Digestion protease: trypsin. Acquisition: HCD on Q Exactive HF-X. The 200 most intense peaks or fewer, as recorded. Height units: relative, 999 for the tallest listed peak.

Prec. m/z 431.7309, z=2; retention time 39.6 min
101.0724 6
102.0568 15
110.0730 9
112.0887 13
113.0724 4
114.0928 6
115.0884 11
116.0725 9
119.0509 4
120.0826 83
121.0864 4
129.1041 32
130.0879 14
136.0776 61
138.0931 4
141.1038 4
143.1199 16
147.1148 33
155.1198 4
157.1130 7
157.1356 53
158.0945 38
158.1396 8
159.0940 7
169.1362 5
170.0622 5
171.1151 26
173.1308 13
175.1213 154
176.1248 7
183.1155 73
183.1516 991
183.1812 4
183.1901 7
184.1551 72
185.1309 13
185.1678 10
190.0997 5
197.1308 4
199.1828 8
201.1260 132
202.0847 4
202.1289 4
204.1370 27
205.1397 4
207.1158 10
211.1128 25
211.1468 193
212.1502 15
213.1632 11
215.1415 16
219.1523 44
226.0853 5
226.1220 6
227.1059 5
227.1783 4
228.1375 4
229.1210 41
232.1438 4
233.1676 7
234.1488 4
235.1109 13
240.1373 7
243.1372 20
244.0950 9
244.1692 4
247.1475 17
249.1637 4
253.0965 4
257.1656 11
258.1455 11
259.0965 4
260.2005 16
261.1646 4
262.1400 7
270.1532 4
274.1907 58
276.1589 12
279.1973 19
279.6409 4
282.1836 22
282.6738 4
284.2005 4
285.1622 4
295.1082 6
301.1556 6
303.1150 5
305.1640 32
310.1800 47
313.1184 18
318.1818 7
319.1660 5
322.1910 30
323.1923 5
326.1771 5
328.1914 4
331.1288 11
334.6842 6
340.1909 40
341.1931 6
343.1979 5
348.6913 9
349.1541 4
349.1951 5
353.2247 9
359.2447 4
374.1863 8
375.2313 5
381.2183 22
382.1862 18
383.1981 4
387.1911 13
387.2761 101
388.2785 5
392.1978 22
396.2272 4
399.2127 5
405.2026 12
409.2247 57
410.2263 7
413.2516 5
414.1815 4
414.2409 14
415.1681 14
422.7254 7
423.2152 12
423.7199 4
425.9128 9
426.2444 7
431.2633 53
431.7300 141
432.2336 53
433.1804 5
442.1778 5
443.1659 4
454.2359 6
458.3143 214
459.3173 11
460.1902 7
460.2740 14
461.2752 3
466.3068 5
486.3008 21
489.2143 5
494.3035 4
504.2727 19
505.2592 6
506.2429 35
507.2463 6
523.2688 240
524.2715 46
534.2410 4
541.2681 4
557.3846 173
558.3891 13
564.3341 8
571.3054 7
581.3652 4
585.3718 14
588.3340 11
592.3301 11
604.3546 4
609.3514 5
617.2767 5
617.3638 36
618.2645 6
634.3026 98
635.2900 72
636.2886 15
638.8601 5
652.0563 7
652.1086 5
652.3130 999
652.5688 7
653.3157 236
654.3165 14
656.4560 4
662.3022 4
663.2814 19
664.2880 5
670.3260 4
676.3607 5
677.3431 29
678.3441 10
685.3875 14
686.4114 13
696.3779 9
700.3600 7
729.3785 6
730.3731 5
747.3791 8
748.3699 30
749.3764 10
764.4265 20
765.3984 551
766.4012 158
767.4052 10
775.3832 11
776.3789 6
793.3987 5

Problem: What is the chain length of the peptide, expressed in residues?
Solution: Number of residues: 7.

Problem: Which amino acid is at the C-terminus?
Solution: It is arginine (R).

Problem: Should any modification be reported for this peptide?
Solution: No reportable modification.

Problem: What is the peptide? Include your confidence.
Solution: PIENSFR
Chance of being right: 0.99
Other possibilities: none

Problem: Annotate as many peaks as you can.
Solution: 175.1213 [y1]; 322.1910 [y2]; 409.2247 [y3]; 523.2688 [y4]; 262.1400 [y4^2]; 652.3130 [y5]; 765.3984 [y6]; 211.1468 [b2]; 340.1909 [b3]; 454.2359 [b4]; 541.2681 [b5]; 158.0945 [y1-NH3]; 305.1640 [y2-NH3]; 392.1978 [y3-NH3]; 505.2592 [y4-H2O]; 506.2429 [y4-NH3]; 634.3026 [y5-H2O]; 635.2900 [y5-NH3]; 748.3699 [y6-NH3]; 670.3260 [b6-H2O]; 183.1516 [a2]; 422.7254 [precursor-H2O^2]; 423.2152 [precursor-NH3^2]; 431.7300 [precursor^2]; 202.0847 [internal-NS]; 207.1158 [internal-SF-CO]; 215.1415 [internal-IE-CO]; 226.0853 [internal-EN-H2O]; 235.1109 [internal-SF]; 243.1372 [internal-IE]; 244.0950 [internal-EN]; 313.1184 [internal-ENS-H2O]; 331.1288 [internal-ENS]; 349.1541 [internal-NSF]; 102.0568 [imm. E]; 112.0887 [imm. R-NH3]; 120.0826 [imm. F]; 121.0864 [imm. F M+1]; 176.1248 [y1 M+1]; 184.1551 [a2 M+1]; 212.1502 [b2 M+1]; 323.1923 [y2 M+1]; 341.1931 [b3 M+1]; 410.2263 [y3 M+1]; 423.7199 [precursor-NH3^2 M+1]; 432.2336 [precursor^2 M+1]; 507.2463 [y4-NH3 M+1]; 524.2715 [y4 M+1]; 636.2886 [y5-NH3 M+1]; 653.3157 [y5 M+1]; 654.3165 [y5 M+2]; 749.3764 [y6-NH3 M+1]; 766.4012 [y6 M+1]; 767.4052 [y6 M+2]

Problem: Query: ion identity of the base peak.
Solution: Peak at m/z 652.3130, assigned y5: the last 5 residues (ENSFR), charge 1+.